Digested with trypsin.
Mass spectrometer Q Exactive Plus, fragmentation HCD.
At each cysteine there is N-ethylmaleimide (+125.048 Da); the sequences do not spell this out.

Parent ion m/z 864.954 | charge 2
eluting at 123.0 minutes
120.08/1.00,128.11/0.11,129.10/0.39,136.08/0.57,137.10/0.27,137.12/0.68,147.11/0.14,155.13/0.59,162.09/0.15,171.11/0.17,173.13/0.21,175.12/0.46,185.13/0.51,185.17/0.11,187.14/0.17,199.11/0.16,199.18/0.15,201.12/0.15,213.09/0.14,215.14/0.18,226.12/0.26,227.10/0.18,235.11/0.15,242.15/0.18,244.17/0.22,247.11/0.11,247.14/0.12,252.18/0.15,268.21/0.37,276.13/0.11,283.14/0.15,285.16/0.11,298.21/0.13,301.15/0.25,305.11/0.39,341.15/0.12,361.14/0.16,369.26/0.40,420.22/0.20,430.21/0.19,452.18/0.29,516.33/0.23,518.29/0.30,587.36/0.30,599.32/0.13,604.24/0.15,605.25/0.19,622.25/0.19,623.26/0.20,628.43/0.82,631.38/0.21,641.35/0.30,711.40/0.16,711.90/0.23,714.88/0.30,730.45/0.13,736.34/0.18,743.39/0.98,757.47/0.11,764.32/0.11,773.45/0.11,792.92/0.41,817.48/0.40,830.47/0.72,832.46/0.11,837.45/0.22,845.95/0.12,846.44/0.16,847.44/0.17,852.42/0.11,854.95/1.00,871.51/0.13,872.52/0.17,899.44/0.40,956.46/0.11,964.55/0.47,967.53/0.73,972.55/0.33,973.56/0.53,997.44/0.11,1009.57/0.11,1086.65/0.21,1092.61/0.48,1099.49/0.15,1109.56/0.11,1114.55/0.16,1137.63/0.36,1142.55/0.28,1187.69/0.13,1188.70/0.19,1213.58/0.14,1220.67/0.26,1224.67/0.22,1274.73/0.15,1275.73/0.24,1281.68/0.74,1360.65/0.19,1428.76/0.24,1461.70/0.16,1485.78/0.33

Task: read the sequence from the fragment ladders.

The precursor ion at m/z 864.954 carries charge 2+, so its neutral mass is 1727.893 Da.

The y-ion series, read from the C-terminus, with a start of 19.018 (water plus a proton):
y1 155.13: +136.11 = K(+8.01)
y2 268.21: +113.08 = L/I
y3 369.26: +101.05 = T
y4 516.33: +147.07 = F
y5 587.36: +71.03 = A
y6 773.45: +186.09 = W
y7 830.47: +57.02 = G
y8 967.53: +137.06 = H
y10 1137.63: +170.10 = a gap, perhaps A + V, or G + L/I
y11 1224.67: +87.04 = S
y12 1281.68: +57.01 = G
y13 1428.76: +147.08 = F
y14 1485.78: +57.02 = G
Gap between the last y ion and the whole peptide (MH+): 243.12 = a gap, perhaps D + K, or G + W, or R + S

The b ions, taken from the N-terminus, build up from a proton (1.007):
b? 301.15: +300.14 = a gap, left open
b? 899.44: +598.29 = a gap, left open
b? 956.46: +57.02 = G
b? 1142.55: +186.09 = W
b? 1213.58: +71.03 = A
b? 1360.65: +147.07 = F
b? 1461.70: +101.05 = T
Last b ion to MH+ minus water: 249.19 = a gap, left open

Putting the steps together: (243.12 Da)GFGS(170.10 Da)HGWAFTLK[+8.0142]. This is not a full sequence. Leu and Ile weigh the same, so both are written L.

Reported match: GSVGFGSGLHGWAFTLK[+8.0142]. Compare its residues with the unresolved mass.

243.12 Da is GSV, whose residues add up to 243.122.
170.10 Da is GL, whose residues add up to 170.106.
Total: 1727.887 Da calculated, 1727.893 Da from the precursor.

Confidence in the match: confident, 99%
Fragment matches:
m/z 155.13: y1
m/z 268.21: y2
m/z 369.26: y3
m/z 516.33: y4
m/z 587.36: y5
m/z 773.45: y6
m/z 830.47: y7
m/z 967.53: y8
m/z 1137.63: y10
m/z 1224.67: y11
m/z 1281.68: y12
m/z 641.35: y12²⁺
m/z 1428.76: y13
m/z 714.88: y13²⁺
m/z 1485.78: y14
m/z 743.39: y14²⁺
m/z 792.92: y15²⁺
m/z 301.15: b4
m/z 899.44: b10
m/z 956.46: b11
m/z 1142.55: b12
m/z 1213.58: b13
m/z 1360.65: b14
m/z 1461.70: b15
m/z 137.12: y1-H2O
m/z 226.12: b3-H2O
m/z 283.14: b4-H2O
m/z 430.21: b5-H2O
m/z 1114.55: a12
m/z 120.08: imm F